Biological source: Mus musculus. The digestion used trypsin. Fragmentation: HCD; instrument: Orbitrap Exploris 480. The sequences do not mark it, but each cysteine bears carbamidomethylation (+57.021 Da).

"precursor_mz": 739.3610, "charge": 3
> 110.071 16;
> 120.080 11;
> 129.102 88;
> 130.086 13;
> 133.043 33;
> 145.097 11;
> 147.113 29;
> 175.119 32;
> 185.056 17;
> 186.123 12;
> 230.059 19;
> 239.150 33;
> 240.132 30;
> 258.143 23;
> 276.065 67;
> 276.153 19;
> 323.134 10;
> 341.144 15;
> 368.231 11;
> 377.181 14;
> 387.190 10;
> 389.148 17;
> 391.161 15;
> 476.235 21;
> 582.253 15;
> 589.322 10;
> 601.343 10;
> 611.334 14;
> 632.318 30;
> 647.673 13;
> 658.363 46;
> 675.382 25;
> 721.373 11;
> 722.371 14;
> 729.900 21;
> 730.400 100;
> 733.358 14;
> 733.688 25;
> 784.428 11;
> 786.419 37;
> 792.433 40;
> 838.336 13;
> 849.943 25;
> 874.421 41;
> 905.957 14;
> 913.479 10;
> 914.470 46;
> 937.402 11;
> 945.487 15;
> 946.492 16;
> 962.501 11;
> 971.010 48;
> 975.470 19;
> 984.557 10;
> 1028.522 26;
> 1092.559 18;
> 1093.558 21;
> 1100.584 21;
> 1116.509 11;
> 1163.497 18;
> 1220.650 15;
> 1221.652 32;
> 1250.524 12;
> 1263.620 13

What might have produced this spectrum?
CDLEDERVVGKEQGQNLAR
Confidence: very strong, 99%

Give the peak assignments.
y1 +R 175.119; y5 601.343; y6 +G 658.363; y7 +Q 786.419; y10 +GKE 1100.584; y14 2+ 792.433; y15 2+ +D 849.943; y16 2+ +E 914.470; y17 2+ +L 971.010; y17 3+ 647.673; y18 2+ +D 1028.522; b2 +CD 276.065; b3 +L 389.148; b9 1116.509; y16-NH3 2+ 905.957; y17-NH3 2+ 962.501; a1 133.043; parent-H2O 3+ 733.358; parent-NH3 3+ 733.688
Probable second peptide in the scan: QKKFDQLLAEEK/2 at m/z 738.91, with y1 147.113; y2 276.153; y4 476.235; y5 589.322; y8 945.487; y9 1092.559; y10 1220.650